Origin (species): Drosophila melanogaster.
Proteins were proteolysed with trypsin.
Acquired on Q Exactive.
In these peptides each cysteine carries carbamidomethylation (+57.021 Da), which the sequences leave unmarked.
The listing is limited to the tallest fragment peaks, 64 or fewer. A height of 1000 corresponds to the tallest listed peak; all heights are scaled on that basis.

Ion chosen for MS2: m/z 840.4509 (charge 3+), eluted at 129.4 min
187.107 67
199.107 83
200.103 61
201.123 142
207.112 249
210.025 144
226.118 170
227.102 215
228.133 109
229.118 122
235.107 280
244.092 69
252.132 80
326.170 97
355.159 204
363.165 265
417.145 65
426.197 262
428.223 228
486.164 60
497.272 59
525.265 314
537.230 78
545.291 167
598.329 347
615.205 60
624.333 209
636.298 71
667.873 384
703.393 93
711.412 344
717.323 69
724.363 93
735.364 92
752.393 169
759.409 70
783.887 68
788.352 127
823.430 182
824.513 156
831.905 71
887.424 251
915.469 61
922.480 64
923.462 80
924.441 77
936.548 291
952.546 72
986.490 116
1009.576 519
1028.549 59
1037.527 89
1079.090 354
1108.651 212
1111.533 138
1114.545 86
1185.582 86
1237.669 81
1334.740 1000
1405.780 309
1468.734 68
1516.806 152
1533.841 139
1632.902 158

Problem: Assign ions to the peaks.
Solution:
* 428.223 = y4
* 598.329 = y6
* 711.412 = y7
* 824.513 = y8
* 952.546 = y9
* 1009.576 = y10
* 1108.651 = y11
* 1237.669 = y12
* 1334.740 = y13
* 667.873 = y13^2
* 1405.780 = y14
* 703.393 = y14^2
* 1533.841 = y15
* 1632.902 = y16
* 1079.090 = y21^2
* 235.107 = b2
* 363.165 = b3
* 717.323 = b6
* 788.352 = b7
* 887.424 = b8
* 986.490 = b9
* 1114.545 = b10
* 1185.582 = b11
* 1516.806 = y15-17
* 207.112 = a2
* 199.107 = int. PE-28
* 200.103 = int. AQ
* 201.123 = int. IS
* 226.118 = int. QP
* 227.102 = int. PE
* 228.133 = int. VQ
* 229.118 = int. EV
* 326.170 = int. PEV
* 355.159 = int. PQE
* 426.197 = int. PQEA
* 525.265 = int. PQEAV
* 624.333 = int. PQEAVV

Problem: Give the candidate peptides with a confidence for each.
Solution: YAQPQEAVVQAPEVGQILGISGHK - 99%

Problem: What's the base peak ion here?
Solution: The ion at m/z 1334.740 is y13, corresponding to the last 13 residues (PEVGQILGISGHK), charge 1+.

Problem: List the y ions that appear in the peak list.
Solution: y4, y6, y7, y8, y9, y10, y11, y12, y13, y14, y15, y16 and y21.

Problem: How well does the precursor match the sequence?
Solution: m/z calculated: 840.4466. Resulting error: +5.1 ppm.

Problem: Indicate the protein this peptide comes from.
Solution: Glutactin (Glt, P33438), residues 54 to 77.